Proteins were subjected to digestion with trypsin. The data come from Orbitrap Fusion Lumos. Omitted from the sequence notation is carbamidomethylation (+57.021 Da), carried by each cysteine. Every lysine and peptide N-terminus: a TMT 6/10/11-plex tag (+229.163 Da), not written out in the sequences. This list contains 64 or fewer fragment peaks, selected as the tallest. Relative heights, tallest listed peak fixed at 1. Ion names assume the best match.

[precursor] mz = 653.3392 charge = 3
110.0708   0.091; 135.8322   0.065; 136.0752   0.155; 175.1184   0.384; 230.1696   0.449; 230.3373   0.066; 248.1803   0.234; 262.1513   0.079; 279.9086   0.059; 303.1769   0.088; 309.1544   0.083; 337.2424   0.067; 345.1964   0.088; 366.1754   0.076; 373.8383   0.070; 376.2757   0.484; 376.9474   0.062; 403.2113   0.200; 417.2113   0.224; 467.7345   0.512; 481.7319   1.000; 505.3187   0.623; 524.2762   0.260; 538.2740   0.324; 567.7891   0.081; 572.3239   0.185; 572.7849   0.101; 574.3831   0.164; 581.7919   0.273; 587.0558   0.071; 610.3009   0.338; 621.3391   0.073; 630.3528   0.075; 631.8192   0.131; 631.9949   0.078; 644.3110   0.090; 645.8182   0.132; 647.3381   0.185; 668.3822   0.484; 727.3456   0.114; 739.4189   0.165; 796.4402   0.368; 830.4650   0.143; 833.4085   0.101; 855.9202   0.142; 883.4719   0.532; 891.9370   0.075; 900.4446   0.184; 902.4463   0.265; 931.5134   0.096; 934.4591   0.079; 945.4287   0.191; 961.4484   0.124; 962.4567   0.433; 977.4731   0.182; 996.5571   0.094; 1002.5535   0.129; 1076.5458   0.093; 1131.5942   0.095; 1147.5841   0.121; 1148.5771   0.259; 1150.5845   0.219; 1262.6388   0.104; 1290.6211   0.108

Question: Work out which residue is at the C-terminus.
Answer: Residue: lysine (K).

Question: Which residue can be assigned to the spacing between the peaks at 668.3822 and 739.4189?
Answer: Taking the difference yields 71.0367, in agreement with alanine (A), residue mass 71.0371.

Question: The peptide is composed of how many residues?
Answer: A total of 13 residues.

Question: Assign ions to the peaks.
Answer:
ion	m/z
y1	376.2757
y2	505.3187
y3	668.3822
y4	739.4189
y5	796.4402
y6	883.4719
y7	996.5571
b5	833.4085
b5++	417.2113
b6	962.4567
b6++	481.7319
b7++	538.2740
b8++	581.7919
b9++	610.3009
b10	1290.6211
b10++	645.8182
b11++	727.3456
b6-NH3	945.4287
b8-H2O++	572.7849
a6	934.4591
a10	1262.6388
precursor-H2O+++	647.3381
immonium Y	136.0752
whole tag	230.1696

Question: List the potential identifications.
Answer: RGTCEEISGAYEK
Assignment confidence: firm
Could also be: none

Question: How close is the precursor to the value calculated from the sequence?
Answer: From the calculated m/z, 653.3400, an error of -1.2 ppm follows.

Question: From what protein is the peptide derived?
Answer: Protein AMBP (AMBP, E1CJT2), residues 88 to 100.

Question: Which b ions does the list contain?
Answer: b5, b6, b7, b8, b9, b10 and b11.